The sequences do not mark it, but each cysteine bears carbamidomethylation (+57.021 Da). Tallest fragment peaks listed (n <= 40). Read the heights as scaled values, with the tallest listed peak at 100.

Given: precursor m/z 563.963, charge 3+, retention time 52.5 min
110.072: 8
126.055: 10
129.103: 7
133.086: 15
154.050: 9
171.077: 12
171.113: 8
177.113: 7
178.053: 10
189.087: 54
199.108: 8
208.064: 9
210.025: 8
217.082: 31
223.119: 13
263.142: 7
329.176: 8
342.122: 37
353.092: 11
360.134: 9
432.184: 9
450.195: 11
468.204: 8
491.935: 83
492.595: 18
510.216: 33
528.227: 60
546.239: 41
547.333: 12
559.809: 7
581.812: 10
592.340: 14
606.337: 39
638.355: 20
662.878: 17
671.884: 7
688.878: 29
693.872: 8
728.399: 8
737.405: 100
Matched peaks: 737.41: y12²⁺; 491.94: y12³⁺; 189.09: a2; 217.08: b2; 688.88: y11²⁺; 638.36: y10²⁺; 581.81: y9²⁺; 110.07: immonium H; 728.40: y12-H2O²⁺; 263.14: y2
Sequence: SEPTLLQHRVEHLM (highly likely, 90%)
Calculated mass: 1688.8668 Da
Bond coverage: 5 of 13
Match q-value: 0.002
Protein: Epidermal growth factor receptor kinase substrate 8-like protein 3 (EPS8L3, Q8TE67)
Taxon: Homo sapiens
Residues the ladder does not order: S1-E2, L6-H12, L13-M14

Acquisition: The sample was prepared from Homo sapiens. Lysates: urea lysis, methanol/chloroform peptide extraction; supernatants acidified. Reduction/alkylation, Oasis HLB SPE. Nano-LC C18 (Poroshell 50 cm), 95 min gradient, Orbitrap Exploris 480 DDA, stepped HCD. The sample: genotype: wild type. Digestion: none; peptides measured without protease treatment. Acquisition instrument: Orbitrap Exploris 480.